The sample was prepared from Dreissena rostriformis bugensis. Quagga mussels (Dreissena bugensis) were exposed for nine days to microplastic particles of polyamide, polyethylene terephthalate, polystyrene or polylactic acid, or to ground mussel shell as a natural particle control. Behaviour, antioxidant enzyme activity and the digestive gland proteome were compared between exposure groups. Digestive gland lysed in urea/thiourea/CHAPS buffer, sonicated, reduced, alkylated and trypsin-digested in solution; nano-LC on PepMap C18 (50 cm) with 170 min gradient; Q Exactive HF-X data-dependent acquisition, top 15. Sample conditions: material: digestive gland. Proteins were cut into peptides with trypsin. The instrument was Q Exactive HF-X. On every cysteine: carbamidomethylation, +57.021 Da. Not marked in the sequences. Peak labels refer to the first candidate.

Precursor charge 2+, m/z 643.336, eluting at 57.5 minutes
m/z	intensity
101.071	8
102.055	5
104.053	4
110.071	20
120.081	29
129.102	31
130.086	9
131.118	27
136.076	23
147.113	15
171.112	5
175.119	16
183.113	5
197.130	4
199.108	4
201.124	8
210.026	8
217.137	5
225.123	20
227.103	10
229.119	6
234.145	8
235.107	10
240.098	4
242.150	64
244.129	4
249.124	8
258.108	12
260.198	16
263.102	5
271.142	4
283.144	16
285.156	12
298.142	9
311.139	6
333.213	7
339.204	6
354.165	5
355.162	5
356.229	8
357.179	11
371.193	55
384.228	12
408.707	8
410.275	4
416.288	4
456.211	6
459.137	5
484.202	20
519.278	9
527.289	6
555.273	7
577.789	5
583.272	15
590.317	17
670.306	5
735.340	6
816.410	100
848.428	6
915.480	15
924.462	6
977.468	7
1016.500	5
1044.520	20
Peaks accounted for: y1 = 147.113; y2 = 234.145; y3 = 333.213; y5 = 519.278; y6 = 590.317; y8 = 816.410; y8^2 = 408.707; y9 = 915.480; y10 = 1044.520; b2 = 242.150; b3 = 371.193; y1-H2O = 129.102; y1-NH3 = 130.086; y11-H2O^2 = 577.789; b2-NH3 = 225.123; b3-NH3 = 354.165; internal VP = 197.130; internal PE-CO = 199.108; internal EV-CO = 201.124; internal PE = 227.103; internal EV = 229.119; internal QE-H2O = 240.098; internal QE = 258.108; internal PEA = 298.142; internal PEAG = 355.162; internal QEV = 357.179; internal PEAGE = 484.202; internal PEAGEV = 583.272; immonium Q = 101.071; immonium E = 102.055
Shortlist:
1. LQEVPEAGEVSK | near certain, 99%
Modifications: none; Elemental formula: C55H92N14O21; Calculated mass: 1284.6561 Da; Intensity explained: 62%; Cleavages seen: 8 of 11; Protein match: Snurportin-1 (DPMN_113051, A0A9D4KHK3); Position in protein: 216-227; Neutral mass: 1284.657 Da; Residues whose order the peaks leave open: L1-Q2, P5-E6, G8-E9